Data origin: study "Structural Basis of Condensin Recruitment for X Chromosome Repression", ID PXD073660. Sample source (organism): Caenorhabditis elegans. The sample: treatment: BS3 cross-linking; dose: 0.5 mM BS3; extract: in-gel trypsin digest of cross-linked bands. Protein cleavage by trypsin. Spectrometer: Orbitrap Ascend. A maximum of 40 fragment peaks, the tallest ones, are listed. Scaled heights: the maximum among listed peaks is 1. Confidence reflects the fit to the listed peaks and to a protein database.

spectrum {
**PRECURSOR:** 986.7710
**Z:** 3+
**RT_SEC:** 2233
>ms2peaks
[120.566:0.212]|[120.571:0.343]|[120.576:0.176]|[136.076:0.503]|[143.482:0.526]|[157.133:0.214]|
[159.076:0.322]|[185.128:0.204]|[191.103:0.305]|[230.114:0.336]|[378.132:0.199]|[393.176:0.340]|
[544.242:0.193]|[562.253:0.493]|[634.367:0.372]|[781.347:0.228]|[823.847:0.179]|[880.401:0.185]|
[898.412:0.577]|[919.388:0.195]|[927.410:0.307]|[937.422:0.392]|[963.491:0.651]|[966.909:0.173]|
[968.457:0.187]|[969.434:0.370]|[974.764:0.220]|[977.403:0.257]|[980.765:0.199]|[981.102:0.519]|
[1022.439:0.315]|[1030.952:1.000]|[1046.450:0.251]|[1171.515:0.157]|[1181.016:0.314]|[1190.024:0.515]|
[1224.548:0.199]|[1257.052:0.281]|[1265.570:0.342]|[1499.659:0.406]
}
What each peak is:
ion	m/z
y2	191.103
y9	898.412
b2	185.128
b5	562.253
b18++	1030.952
y3-H2O	230.114
y4-H2O	393.176
y9-H2O	880.401
y22-H2O++	1190.024
b5-H2O	544.242
b8-H2O	919.388
b18-NH3++	1022.439
b21-H2O++	1171.515
b23-H2O++	1265.570
a2	157.133
prec-H2O+++	980.765
prec-NH3+++	981.102
internal-GT	159.076
internal-TEM(ox)	378.132
imm Y	136.076
Shortlist: {"ALTEM(ox)PDYQAADERPNNQPTTSTYGTA": "low"}